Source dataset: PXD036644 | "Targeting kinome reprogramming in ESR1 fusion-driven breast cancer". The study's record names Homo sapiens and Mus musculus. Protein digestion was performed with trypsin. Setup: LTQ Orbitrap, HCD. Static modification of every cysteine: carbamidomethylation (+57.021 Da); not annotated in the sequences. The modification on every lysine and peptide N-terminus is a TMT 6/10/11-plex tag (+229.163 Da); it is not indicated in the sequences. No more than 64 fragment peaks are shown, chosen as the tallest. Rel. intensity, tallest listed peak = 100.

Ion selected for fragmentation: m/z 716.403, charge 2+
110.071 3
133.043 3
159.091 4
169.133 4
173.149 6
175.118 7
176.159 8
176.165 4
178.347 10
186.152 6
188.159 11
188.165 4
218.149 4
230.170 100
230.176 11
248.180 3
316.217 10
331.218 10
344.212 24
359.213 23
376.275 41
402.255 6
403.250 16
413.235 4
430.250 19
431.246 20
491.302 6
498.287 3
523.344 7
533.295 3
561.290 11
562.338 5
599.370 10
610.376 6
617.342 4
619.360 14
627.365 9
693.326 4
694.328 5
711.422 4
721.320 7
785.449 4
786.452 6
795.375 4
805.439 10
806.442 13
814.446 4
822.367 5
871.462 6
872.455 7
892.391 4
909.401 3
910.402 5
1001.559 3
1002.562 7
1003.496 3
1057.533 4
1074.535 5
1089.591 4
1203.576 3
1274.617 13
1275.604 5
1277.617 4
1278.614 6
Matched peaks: 376.275 = y1; 491.302 = y2; 562.338 = y3; 619.360 = y4; 805.439 = y5; 1001.559 = y7; 344.212 = b1; 431.246 = b2; 627.365 = b4; 413.235 = b2-H2O; 316.217 = a1; 403.250 = a2; 599.370 = a4; 159.091 = imm W; 230.170 = tag ion
Peptide call: NSPVWGADK [0.99]
PTMs: only the fixed ones; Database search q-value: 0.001; Peptide ends: one end was not made by the enzyme